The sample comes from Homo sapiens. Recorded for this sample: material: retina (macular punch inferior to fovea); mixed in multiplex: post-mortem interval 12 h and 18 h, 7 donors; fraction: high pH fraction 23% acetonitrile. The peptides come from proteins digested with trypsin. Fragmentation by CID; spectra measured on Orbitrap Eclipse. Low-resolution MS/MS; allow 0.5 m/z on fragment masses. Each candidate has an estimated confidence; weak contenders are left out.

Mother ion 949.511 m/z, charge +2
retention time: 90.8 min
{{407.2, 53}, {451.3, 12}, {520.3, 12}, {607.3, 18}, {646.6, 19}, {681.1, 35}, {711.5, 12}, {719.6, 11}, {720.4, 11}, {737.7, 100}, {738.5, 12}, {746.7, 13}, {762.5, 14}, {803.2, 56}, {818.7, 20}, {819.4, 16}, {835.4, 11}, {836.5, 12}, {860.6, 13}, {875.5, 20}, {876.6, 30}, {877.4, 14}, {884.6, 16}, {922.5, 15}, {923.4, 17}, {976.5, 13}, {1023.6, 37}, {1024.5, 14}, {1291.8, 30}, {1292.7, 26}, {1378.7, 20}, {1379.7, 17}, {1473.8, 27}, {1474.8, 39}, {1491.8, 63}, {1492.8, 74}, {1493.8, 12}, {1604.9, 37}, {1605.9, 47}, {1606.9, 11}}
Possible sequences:
  (tmtpro)-QSLELTSDLSILQM(ox)	firm, 99%
PTMs: a TMTpro tag on the N-terminus and oxidation on M14 | Calculated monoisotopic mass: 1897.0039 Da | Explained intensity: 45% | Backbone bonds with an ion: 8 of 13 | Protein: Sarcolemmal membrane-associated protein (SLMAP, Q14BN4) | Location: 700-713 | Measured neutral mass: 1897.007 Da | Termini: one end was not made by the enzyme | Residues the ladder does not order: Q1-E4, S10-I11, Q13-M14
Marked peaks:
| m/z | ion |
|---|---|
| 407.2 | y3 |
| 520.3 | y4 or b2 |
| 607.3 | y5 |
| 720.4 | y6 |
| 762.5 | b4 |
| 835.4 | y7 |
| 875.5 | b5 |
| 922.5 | y8 |
| 976.5 | b6 |
| 1023.6 | y9 |
| 1024.5 | y9 iso1 |
| 1291.8 | b9 |
| 1292.7 | b9 iso1 |
| 1378.7 | y12 or b10 |
| 1473.8 | b11-H2O |
| 1474.8 | b11-NH3 |
| 1491.8 | b11 |
| 1604.9 | b12 |